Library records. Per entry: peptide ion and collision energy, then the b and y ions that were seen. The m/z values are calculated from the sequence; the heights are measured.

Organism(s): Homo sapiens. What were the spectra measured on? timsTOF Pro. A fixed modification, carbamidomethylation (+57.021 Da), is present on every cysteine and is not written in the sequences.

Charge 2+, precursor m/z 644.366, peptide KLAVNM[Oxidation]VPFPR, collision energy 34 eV
242.186	45	b2
412.292	32	b4
516.293	65	y4
615.361	58	y5
762.397	34	y6
869.491	31	b8
876.440	40	y7
975.508	100	y8
1046.545	80	y9
1159.629	17	y10

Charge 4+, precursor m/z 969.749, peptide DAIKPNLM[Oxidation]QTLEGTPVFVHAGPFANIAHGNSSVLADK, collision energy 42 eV
300.155	100	b3
417.222	21	y8 2+
428.250	38	b4
446.261	53	y4
525.303	46	b5
549.781	82	y11 2+
564.790	70	b10 2+
639.346	49	b6
685.853	67	b12 2+
698.863	53	y14 2+
714.364	24	b13 2+
719.393	66	y7
752.430	40	b7
764.887	46	b14 2+
813.414	12	b15 2+
849.434	71	y17 2+
862.948	45	b16 2+
884.952	44	y18 2+
890.458	43	y9
899.466	20	b8
953.482	52	y19 2+
1003.016	38	y20 2+
1027.517	60	y10
1027.524	45	b9
1054.546	11	b19 2+
1076.550	30	y21 2+
1090.064	20	b20 2+
1098.554	47	y11
1118.575	54	b21 2+
1128.572	21	b10
1174.611	34	y23 2+
1211.638	39	y12
1253.646	41	y25 2+
1318.167	73	y26 2+
1325.681	23	y13

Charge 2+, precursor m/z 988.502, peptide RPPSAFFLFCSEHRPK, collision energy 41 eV
244.166	42	y2
400.267	32	y3
438.246	75	b4
537.326	100	y4
916.504	42	b8
1060.499	25	y8
1223.603	10	b10
1439.678	46	b12

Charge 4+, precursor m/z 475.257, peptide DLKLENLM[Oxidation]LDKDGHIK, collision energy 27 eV
260.197	43	y2
349.203	47	y6 2+
397.256	100	y3
454.277	51	y4
463.259	25	y8 2+
470.297	50	b4
536.776	55	y9 2+
593.318	59	y10 2+
599.340	58	b5
601.310	39	b10 2+
697.399	63	y6
713.383	40	b6
812.426	88	y7
925.510	49	y8

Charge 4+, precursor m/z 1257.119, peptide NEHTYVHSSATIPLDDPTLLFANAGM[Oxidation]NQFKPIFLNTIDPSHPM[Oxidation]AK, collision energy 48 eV
381.152	51	b3
392.195	81	y7 2+
441.199	83	b7 2+
462.238	26	y4
482.199	10	b4
506.250	82	y9 2+
528.231	75	b9 2+
563.749	52	b10 2+
599.297	19	y5
614.273	77	b11 2+
645.263	23	b5
670.815	55	b12 2+
686.329	61	y6
719.341	56	b13 2+
744.331	39	b6
775.884	83	b14 2+
783.382	62	y7
833.397	31	b15 2+
848.940	59	y15 2+
890.910	38	b16 2+
898.409	26	y8
968.422	35	b8
986.522	44	y17 2+
989.961	100	b18 2+
1011.493	49	y9
1046.503	81	b19 2+
1103.045	55	b20 2+
1107.572	43	y19 2+
1126.491	56	b10
1176.579	50	b21 2+
1209.601	42	y21 2+
1212.098	75	b22 2+
1226.583	50	y11
1245.119	49	y22 2+
1269.119	72	b23 2+
1302.141	86	y23 2+
1304.638	68	b24 2+
1337.659	87	y24 2+
1339.667	46	y12
1340.623	47	b12
1411.194	65	y25 2+
1486.736	40	y13
1574.802	36	y28 2+
1623.328	71	y29 2+
1680.841	56	y30 2+

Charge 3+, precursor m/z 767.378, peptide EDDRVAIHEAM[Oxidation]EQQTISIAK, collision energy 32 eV
218.150	42	y2
331.234	64	y3
400.201	71	b7 2+
418.266	18	y4
468.730	65	b8 2+
516.205	18	b4
531.350	50	y5
533.252	73	b9 2+
568.770	82	b10 2+
582.800	52	y10 2+
615.273	36	b5
632.398	50	y6
642.288	100	b11 2+
682.840	79	y12 2+
686.310	75	b6
706.809	60	b12 2+
751.369	60	y13 2+
760.456	49	y7
770.838	49	b13 2+
799.394	75	b7
807.911	54	y14 2+
834.868	40	b14 2+
885.392	26	b15 2+
888.515	23	y8
936.453	40	b8
941.934	16	b16 2+
985.450	43	b17 2+
1017.557	41	y9
1028.528	47	y18 2+
1041.992	54	b18 2+
1065.496	17	b9
1077.510	47	b19 2+
1136.533	18	b10
1164.593	17	y10
1235.630	41	y11
1364.673	19	y12

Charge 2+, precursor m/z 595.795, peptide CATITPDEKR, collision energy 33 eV
232.075	40	b2
333.123	80	b3
432.257	5	y3
446.207	34	b4
547.254	32	b5
644.307	15	b6
644.336	100	y5
745.384	27	y6
858.468	34	y7
959.516	18	y8
1016.472	23	b9
1030.553	18	y9

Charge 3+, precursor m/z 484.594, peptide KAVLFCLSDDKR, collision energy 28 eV
267.138	55	y4 2+
303.214	62	y2
310.654	71	y5 2+
412.292	56	b4
418.241	34	y3
447.211	43	y7 2+
520.745	53	y8 2+
533.268	41	y4
559.360	80	b5
620.300	100	y5
626.821	53	y10 2+
662.340	43	y11 2+
719.391	50	b6
733.384	45	y6
893.415	29	y7
1040.483	29	y8
1153.567	29	y9

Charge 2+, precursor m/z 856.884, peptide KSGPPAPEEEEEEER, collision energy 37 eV
433.204	100	y3
538.298	80	b6
562.247	81	y4
820.332	39	y6
949.375	17	y7
1175.470	100	y9
1280.564	17	b12
1409.607	63	b13

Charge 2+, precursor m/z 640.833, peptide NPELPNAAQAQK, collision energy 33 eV
275.171	26	y2
341.146	100	b3
454.230	45	b4
474.267	58	y4
545.304	49	y5
551.282	30	b5
616.341	31	y6
665.325	34	b6
730.384	19	y7
736.362	20	b7
807.400	19	b8
827.437	97	y8
940.521	50	y9
1069.564	19	y10
1134.554	17	b11
1166.616	14	y11

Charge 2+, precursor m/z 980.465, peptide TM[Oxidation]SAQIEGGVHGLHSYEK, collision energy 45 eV
249.090	54	b2
336.122	93	b3
407.159	100	b4
439.219	72	y3
526.251	58	y4
535.218	27	b5
648.302	65	b6
663.310	64	y5
776.394	78	y6
777.345	31	b7
833.415	45	y7
834.366	73	b8
970.474	60	y8
1126.564	18	y10
1127.515	35	b11
1183.585	45	y11
1184.536	42	b12
1312.628	39	y12
1425.712	51	y13
1521.711	27	b15
1553.771	27	y14

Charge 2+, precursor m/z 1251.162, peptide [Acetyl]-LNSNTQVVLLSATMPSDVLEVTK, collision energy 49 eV
347.229	53	y3
476.271	6	y4
572.267	50	b5
589.356	67	y5
688.424	23	y6
700.326	24	b6
799.394	26	b7
898.463	100	b8
987.536	27	y9
1011.547	32	b9
1118.576	27	y10
1124.631	37	b10
1211.663	13	b11
1219.624	20	y11
1290.661	6	y12
1377.693	23	y13

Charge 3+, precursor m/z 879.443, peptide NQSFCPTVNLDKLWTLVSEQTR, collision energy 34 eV
243.109	73	b2
330.141	45	b3
404.225	33	y3
416.730	100	y7 2+
477.209	36	b4
533.268	42	y4
560.293	44	y9 2+
620.300	80	y5
637.240	25	b5
719.368	63	y6
734.293	37	b6
738.396	38	y12 2+
759.375	24	b13 2+
794.938	39	y13 2+
832.452	55	y7
851.960	9	y14 2+
852.414	49	b14 2+
901.494	28	y15 2+
902.938	31	b15 2+
933.500	61	y8
934.409	17	b8
1000.544	73	y17 2+
1009.014	36	b17 2+
1048.452	40	b9
1052.530	55	b18 2+
1080.560	45	y18 2+
1119.579	36	y9
1154.094	55	y19 2+
1181.081	26	b20 2+
1197.610	44	y20 2+
1231.605	45	b21 2+
1232.663	9	y10
1276.563	29	b11
1588.869	10	y13

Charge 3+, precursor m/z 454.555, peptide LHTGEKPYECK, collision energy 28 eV
251.150	20	b2
307.143	39	y2
348.655	27	y5 2+
352.198	43	b3
409.219	20	b4
436.186	39	y3
477.223	29	y7 2+
505.734	24	y8 2+
538.262	24	b5
556.258	56	y9 2+
599.249	62	y4
624.788	30	y10 2+
666.357	4	b6
696.302	100	y5
824.397	20	y6
953.440	7	y7
1010.461	14	y8
1111.509	19	y9